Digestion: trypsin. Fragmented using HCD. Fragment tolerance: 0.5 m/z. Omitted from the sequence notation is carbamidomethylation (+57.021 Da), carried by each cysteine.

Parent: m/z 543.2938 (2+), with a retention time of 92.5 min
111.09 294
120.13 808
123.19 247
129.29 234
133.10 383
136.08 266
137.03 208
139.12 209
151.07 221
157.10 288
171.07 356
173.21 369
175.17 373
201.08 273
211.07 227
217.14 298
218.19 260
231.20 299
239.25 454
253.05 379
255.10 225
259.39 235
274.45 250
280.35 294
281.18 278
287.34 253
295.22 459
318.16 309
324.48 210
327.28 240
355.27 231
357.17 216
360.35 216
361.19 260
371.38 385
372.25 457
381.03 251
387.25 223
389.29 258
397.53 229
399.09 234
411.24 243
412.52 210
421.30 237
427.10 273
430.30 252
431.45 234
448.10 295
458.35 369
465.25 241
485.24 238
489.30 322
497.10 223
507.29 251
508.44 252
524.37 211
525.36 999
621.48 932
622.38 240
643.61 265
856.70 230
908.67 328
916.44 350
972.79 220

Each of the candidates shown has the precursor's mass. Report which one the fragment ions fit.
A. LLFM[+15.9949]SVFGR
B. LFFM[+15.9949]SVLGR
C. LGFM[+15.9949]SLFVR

Best fit: C

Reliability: 99%
Annotated peaks: 120.13 -> imm(F) | 157.10 -> y1-H2O | 171.07 -> b2 | 175.17 -> y1 | 318.16 -> b3 | 421.30 -> y3 | 458.35 -> y7^2+ | 465.25 -> b4 | 621.48 -> y5 | 622.38 -> y5 13C